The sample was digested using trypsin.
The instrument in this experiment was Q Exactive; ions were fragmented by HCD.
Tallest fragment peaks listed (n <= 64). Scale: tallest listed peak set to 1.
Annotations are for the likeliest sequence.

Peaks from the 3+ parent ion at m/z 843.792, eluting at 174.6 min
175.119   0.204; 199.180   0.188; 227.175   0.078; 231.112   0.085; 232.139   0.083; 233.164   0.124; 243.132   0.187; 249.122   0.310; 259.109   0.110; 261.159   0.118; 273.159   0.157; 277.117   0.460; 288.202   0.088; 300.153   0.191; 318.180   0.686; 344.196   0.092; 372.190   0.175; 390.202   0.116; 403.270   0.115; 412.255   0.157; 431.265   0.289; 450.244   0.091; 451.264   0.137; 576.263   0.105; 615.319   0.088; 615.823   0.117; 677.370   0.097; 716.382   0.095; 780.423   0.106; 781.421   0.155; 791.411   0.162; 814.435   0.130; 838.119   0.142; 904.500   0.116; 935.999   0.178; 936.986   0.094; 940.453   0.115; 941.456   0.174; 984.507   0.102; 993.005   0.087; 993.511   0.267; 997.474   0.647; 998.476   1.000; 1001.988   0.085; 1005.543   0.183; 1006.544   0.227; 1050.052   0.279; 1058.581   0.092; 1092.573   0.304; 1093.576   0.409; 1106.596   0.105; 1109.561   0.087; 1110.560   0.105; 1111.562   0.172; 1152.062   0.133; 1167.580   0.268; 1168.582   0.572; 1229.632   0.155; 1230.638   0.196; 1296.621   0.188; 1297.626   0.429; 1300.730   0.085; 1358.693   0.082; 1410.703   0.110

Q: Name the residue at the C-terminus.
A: It is arginine (R).

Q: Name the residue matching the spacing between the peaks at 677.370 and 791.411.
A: Spacing 114.041 -> asparagine (N), residue mass 114.043.

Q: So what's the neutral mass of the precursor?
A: It comes to 2528.354 Da, via (m/z − 1.00728) × 3.

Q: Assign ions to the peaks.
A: {"y1 +R": 175.119, "y2 +G": 232.139, "y4 +AF": 450.244, "y6 +NL": 677.370, "y7 +N": 791.411, "y8 +I": 904.500, "y9 +T": 1005.543, "y10 +S": 1092.573, "y11 +H": 1229.632, "y11²⁺": 615.319, "y12 +Q[Deamidated]": 1358.693, "y15²⁺ +GVI": 814.435, "y17²⁺ +KD": 935.999, "y18²⁺ +D": 993.511, "y19²⁺ +I": 1050.052, "y20²⁺ +L": 1106.596, "b3 +GLF": 318.180, "b4 +L": 431.265, "b10": 1058.581, "b12 +IQ[Deamidated]": 1300.730, "y18-H2O²⁺": 984.507, "a4": 403.270, "prec-NH3³⁺": 838.119, "y11²⁺ iso1": 615.823, "y9 iso1": 1006.544, "y10 iso1": 1093.576, "y11 iso1": 1230.638}

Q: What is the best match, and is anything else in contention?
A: GLFLIDKDGVIQ[Deamidated]HSTINNLAFGR
Assignment confidence: almost certain, 98%
Also possible: none

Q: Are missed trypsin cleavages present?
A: 1; cleavage was missed after K7.